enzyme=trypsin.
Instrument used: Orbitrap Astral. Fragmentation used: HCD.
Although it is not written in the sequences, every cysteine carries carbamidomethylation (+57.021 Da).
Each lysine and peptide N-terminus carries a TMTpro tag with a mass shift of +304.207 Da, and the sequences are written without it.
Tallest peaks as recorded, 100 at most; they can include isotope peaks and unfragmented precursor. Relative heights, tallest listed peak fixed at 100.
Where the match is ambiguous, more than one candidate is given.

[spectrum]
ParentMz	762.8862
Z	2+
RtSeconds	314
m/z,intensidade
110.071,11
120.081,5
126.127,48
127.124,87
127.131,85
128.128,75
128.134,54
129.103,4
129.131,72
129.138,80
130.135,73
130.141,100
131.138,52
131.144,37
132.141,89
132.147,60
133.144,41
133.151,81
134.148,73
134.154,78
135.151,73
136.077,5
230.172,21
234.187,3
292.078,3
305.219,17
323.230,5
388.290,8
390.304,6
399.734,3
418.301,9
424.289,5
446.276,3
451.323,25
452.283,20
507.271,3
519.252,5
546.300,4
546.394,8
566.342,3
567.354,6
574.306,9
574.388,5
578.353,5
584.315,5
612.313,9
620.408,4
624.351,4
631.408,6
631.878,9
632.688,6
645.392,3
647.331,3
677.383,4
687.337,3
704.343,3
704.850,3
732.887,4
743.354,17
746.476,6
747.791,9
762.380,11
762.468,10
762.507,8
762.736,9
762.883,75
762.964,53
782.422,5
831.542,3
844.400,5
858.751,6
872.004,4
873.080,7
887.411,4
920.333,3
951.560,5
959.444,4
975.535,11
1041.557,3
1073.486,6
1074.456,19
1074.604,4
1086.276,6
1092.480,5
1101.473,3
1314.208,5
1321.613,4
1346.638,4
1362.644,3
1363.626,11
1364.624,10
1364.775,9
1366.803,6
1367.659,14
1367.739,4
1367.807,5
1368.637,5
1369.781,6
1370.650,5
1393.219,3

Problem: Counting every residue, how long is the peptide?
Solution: Its length is 7 residues.

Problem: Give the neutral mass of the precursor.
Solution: It comes to 1523.758 Da, via (m/z − 1.00728) × 2.

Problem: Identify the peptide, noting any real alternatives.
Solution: FCEAM(+15.99)DK
Match probability: 85%

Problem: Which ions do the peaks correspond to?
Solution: {"451.323": "y1", "566.342": "y2", "1073.486": "y6", "452.283": "b1", "612.313": "b2", "959.444": "b5", "1074.456": "b6", "424.289": "a1", "584.315": "a2", "762.883": "precursor^2", "120.081": "imm F", "126.127": "reporter ion", "127.124": "reporter ion", "127.131": "reporter ion", "128.128": "reporter ion", "128.134": "reporter ion", "129.131": "reporter ion", "129.138": "reporter ion", "130.135": "reporter ion", "130.141": "reporter ion", "131.138": "reporter ion", "131.144": "reporter ion", "132.141": "reporter ion", "132.147": "reporter ion", "133.144": "reporter ion", "133.151": "reporter ion", "134.148": "reporter ion", "134.154": "reporter ion", "135.151": "reporter ion"}

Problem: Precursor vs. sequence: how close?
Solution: From the calculated m/z, 762.8877, an error of -2.0 ppm follows.